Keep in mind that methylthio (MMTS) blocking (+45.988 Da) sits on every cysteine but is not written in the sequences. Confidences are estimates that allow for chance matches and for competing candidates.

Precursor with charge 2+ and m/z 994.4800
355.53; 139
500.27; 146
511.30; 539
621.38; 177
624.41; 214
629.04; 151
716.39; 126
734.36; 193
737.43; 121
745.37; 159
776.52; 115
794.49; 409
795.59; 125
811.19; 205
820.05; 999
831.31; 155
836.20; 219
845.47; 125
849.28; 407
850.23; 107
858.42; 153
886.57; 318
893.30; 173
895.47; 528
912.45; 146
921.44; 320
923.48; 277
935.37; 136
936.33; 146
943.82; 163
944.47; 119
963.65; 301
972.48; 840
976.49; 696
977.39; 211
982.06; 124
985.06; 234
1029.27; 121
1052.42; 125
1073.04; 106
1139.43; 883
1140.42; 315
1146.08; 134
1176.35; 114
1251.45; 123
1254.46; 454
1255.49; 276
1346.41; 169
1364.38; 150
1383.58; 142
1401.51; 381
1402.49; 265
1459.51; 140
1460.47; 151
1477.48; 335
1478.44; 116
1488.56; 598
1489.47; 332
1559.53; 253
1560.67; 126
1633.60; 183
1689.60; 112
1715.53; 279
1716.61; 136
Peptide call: TPTEASFDSEEGLIGVAHK
Probability correct: 99%
PTMs: none; Protein's organism: Bemisia tabaci; Measured neutral mass: 1986.945 Da; Stretches of unproven order: T3-E4, G15-V16, A17-H18
Fragment matches:
355.53; 139 unknown
500.27; 146 b5
511.30; 539 y5
621.38; 177 unknown
624.41; 214 y6
629.04; 151 unknown
716.39; 126 unknown
734.36; 193 b7
737.43; 121 y7
745.37; 159 unknown
776.52; 115 unknown
794.49; 409 y8
795.59; 125 y8 13C
811.19; 205 unknown
820.05; 999 unknown
831.31; 155 b8-H2O
836.20; 219 unknown
845.47; 125 unknown
849.28; 407 b8
850.23; 107 b8 13C
858.42; 153 unknown
886.57; 318 unknown
893.30; 173 unknown
895.47; 528 y17²⁺
912.45; 146 unknown
921.44; 320 b18²⁺
923.48; 277 y9
935.37; 136 unknown
936.33; 146 b9
943.82; 163 y18²⁺
944.47; 119 unknown
963.65; 301 unknown
972.48; 840 unknown
976.49; 696 unknown
977.39; 211 unknown
982.06; 124 unknown
985.06; 234 unknown
1029.27; 121 unknown
1052.42; 125 y10
1073.04; 106 unknown
1139.43; 883 y11
1140.42; 315 y11 13C
1146.08; 134 unknown
1176.35; 114 b11-H2O
1251.45; 123 b12
1254.46; 454 y12
1255.49; 276 y12 13C
1346.41; 169 b13-H2O
1364.38; 150 b13
1383.58; 142 y13-H2O
1401.51; 381 y13
1402.49; 265 y13 13C
1459.51; 140 b14-H2O
1460.47; 151 unknown
1477.48; 335 b14
1478.44; 116 b14 13C
1488.56; 598 y14
1489.47; 332 y14 13C
1559.53; 253 y15
1560.67; 126 y15 13C
1633.60; 183 b16
1689.60; 112 unknown
1715.53; 279 unknown
1716.61; 136 unknown

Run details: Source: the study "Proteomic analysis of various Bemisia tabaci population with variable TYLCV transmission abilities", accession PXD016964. Material from Bemisia tabaci was analysed. The sample: material: whole adult insects; medium: cotton seedlings. enzyme=trypsin. Acquisition instrument: LTQ Orbitrap Velos. Fragment m/z values are accurate only to about 0.5.